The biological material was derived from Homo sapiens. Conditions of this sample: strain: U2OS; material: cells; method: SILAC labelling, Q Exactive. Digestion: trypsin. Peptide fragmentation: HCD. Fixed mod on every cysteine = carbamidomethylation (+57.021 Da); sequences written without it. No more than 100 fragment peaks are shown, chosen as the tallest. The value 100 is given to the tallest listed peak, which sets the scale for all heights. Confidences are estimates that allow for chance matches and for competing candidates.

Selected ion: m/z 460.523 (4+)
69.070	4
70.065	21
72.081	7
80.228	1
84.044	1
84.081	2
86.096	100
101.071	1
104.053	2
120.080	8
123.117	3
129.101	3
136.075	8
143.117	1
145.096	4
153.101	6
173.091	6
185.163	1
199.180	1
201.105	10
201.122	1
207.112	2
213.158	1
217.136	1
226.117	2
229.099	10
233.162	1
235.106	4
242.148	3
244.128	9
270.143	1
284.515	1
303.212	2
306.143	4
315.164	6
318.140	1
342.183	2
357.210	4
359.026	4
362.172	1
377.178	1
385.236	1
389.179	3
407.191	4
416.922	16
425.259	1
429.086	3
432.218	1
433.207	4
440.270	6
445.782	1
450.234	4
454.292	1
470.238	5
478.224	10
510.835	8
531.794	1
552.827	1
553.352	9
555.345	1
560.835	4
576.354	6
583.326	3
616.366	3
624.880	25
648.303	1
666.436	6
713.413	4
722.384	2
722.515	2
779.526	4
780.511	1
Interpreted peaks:
70.065	immonium P
84.044	immonium Q-NH3
84.081	immonium K-NH3
86.096	immonium L/I
101.071	immonium Q
104.053	immonium M
129.101	y1-H2O
136.075	immonium Y
145.096	a2
173.091	b2
201.105	int. PM-CO
207.112	int. AY-CO
226.117	b3-H2O
229.099	int. PM
235.106	int. AY
242.148	int. LQ
244.128	b3
303.212	y2
306.143	int. AAY
342.183	int. IPM
377.178	int. AAYA
389.179	b4-H2O
407.191	b4
416.922	y10+++
440.270	y3
445.782	y7-NH3++
450.234	a5
454.292	y7++
470.238	int. PMLQ
478.224	b5
510.835	y8++
553.352	y4
576.354	y9++
583.326	int. PMLQL
616.366	y10-NH3++
624.880	y10++
666.436	y5
779.526	y6
Peptide: TAAYAIPMLQLLLHRK
Certainty: very high, 99%
Molecular formula: C85H143N23O20S
Calculated monoisotopic mass: 1838.0600 Da
Share of listed intensity explained: 79%
Residues the ladder does not order: T1-A2, R15-K16